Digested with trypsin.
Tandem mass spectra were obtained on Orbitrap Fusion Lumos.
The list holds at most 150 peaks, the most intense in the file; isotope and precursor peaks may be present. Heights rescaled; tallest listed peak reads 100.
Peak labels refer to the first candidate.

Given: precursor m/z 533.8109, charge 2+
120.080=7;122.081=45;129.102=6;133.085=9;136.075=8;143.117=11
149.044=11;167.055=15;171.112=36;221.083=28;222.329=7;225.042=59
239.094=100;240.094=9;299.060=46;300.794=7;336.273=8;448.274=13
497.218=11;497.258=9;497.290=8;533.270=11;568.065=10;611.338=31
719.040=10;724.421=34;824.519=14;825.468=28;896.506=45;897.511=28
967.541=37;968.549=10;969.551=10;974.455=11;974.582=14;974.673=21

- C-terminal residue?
  K, lysine.

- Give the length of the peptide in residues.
  Its length is 10 residues.

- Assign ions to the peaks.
  y4 at 448.274, y5 +Y at 611.338, y6 +L at 724.421, y7 +T at 825.468, y8 +A at 896.506, y9 +A at 967.541, b2 +VA at 171.112, y1-H2O at 129.102, a2 at 143.117, Imm-Y at 136.075, y8 M+1 at 897.511, y9 M+1 at 968.549, y9 M+2 at 969.551

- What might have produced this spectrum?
  VAATLYSTLK
Est. probability: 99%

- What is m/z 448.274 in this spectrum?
  The peak at m/z 448.274 belongs to y4, i.e. the last 4 residues (STLK), charge 1+.

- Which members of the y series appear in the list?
  y4, y5, y6, y7, y8 and y9.